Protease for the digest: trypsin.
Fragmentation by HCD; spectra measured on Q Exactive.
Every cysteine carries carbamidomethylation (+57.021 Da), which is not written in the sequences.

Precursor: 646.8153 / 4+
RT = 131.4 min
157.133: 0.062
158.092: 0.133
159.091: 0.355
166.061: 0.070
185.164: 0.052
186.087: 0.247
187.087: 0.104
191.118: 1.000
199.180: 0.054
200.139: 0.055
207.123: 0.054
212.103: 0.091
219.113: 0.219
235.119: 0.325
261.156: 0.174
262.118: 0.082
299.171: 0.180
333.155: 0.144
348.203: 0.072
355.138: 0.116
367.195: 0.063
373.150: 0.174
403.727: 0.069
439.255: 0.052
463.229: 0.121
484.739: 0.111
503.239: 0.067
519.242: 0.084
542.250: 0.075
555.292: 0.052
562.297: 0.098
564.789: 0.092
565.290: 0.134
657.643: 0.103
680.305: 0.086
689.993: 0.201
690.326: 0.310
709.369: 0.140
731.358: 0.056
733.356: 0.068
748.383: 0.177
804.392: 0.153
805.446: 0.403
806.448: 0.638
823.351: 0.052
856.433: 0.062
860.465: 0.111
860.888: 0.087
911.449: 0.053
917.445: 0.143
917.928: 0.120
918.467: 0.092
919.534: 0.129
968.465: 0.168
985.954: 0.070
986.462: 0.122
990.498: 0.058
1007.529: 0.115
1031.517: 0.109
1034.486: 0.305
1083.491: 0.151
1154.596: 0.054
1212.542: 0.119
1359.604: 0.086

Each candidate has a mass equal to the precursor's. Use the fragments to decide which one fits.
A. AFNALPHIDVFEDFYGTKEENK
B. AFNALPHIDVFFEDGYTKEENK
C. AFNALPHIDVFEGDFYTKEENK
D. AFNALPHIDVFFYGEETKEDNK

AFNALPHIDVFFEDGYTKEENK, option B.

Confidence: almost certain, 99%
Annotation:
internal NA-CO 158.092
internal NA 186.087
y3-NH3++ 187.087
a2 191.118
internal PH-CO 207.123
b2 219.113
internal PH 235.119
y2 261.156
internal FN 262.118
internal NAL 299.171
b3 333.155
internal LPH 348.203
b7-H2O++ 367.195
internal PHID 463.229
y8++ 484.739
y4 519.242
y9++ 542.250
internal PHIDV 562.297
y16+++ 657.643
y11++ 680.305
y17+++ 689.993
y17+++ iso1 690.326
internal PHIDVF 709.369
y6-NH3 731.358
y6 748.383
y14++ 860.888
y7 911.449
y8 968.465
y16++ 985.954
y16++ iso1 986.462
y17++ 1034.486
y9 1083.491
y10 1212.542
y11 1359.604